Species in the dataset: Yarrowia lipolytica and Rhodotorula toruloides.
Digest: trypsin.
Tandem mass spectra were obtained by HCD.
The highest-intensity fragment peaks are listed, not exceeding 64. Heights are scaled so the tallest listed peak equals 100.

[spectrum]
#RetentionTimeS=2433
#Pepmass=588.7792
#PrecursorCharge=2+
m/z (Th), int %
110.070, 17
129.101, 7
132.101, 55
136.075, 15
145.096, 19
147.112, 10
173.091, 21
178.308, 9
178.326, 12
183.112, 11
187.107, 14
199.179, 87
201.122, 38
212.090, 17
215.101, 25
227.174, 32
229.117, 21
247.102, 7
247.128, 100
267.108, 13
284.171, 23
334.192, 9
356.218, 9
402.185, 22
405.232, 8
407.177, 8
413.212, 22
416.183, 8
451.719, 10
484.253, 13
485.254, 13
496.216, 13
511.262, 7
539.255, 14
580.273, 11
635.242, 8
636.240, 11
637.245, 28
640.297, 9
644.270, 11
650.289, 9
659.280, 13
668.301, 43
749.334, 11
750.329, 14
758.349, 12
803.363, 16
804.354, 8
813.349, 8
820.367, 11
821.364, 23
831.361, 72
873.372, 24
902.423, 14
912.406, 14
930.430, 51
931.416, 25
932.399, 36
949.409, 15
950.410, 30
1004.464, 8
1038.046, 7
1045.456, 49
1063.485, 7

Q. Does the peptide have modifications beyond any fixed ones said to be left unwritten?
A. No, there is none to report.

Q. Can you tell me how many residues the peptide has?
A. 10 amino acid residues.

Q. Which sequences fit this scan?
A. ATTQHEYVDL [near certain]

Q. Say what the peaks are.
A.
  110.070 imm H
  132.101 y1
  136.075 imm Y
  145.096 a2
  173.091 b2
  187.107 int(VD-CO)
  215.101 int(VD)
  229.117 y2-H2O
  247.128 y2
  267.108 int(HE)
  407.177 b7-H2O 2+
  416.183 b7 2+
  496.216 int(TQHE)
  511.262 a5
  539.255 b5
  650.289 b6-H2O
  668.301 b6
  803.363 a7
  813.349 b7-H2O
  831.361 b7
  930.430 b8
  1004.464 y8
  1045.456 b9

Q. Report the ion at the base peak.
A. m/z 247.128 corresponds to y2, i.e. the last 2 residues (DL), charge 1+.

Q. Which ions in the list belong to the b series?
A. b2, b5, b6, b7, b8 and b9.

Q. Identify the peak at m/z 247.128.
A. The signal at m/z 247.128 is annotated y2: the last 2 residues (DL), charge 1+.